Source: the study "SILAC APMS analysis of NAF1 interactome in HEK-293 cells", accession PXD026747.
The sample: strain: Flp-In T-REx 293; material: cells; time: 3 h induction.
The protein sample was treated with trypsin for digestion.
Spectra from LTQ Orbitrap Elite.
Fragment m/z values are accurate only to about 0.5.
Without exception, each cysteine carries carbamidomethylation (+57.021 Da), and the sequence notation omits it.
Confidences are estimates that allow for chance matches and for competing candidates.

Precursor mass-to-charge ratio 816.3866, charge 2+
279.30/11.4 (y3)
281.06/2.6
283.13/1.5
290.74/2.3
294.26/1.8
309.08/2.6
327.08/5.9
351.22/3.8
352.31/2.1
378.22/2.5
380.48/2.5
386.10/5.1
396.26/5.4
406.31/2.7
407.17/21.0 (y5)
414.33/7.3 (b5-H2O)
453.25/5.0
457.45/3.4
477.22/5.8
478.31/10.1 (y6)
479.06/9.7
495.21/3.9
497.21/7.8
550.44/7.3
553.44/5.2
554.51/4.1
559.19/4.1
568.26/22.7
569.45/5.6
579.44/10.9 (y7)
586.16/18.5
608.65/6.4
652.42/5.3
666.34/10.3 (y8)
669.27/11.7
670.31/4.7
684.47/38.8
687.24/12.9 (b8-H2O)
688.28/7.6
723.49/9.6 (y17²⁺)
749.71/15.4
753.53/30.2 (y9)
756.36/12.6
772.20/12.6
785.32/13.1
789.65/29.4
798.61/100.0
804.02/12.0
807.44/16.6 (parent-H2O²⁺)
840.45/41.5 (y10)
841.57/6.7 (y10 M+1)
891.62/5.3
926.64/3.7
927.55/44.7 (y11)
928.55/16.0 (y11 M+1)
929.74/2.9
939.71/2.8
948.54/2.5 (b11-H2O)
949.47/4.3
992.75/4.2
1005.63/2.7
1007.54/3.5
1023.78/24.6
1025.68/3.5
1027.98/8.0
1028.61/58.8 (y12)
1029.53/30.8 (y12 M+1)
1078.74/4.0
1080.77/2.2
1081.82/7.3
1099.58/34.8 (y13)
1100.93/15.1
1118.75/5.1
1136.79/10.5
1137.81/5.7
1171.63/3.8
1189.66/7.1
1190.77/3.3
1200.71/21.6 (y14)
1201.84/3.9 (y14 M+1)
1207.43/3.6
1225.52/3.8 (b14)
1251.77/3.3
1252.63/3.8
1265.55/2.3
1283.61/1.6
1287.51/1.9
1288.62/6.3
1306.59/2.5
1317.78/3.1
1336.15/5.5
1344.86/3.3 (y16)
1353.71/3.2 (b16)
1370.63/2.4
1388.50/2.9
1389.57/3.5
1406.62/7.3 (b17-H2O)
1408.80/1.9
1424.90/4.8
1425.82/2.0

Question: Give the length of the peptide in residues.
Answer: Residue count: 19.

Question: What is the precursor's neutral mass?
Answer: It is 1630.759 Da, since (m/z − 1.00728) × 2 gives that value.

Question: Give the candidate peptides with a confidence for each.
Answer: EGTGSTATSSSSTAGAAGK(+4) 99%

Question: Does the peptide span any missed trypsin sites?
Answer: No missed sites.

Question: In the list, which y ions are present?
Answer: y3, y5, y6, y7, y8, y9, y10, y11, y12, y13, y14, y16 and y17.

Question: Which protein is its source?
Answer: Eukaryotic translation initiation factor 3 subunit H (EIF3H, O15372), residues 6 to 24.

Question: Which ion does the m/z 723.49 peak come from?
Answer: The peak at m/z 723.49 is y17²⁺: the last 17 residues (TGSTATSSSSTAGAAGK), charge 2+.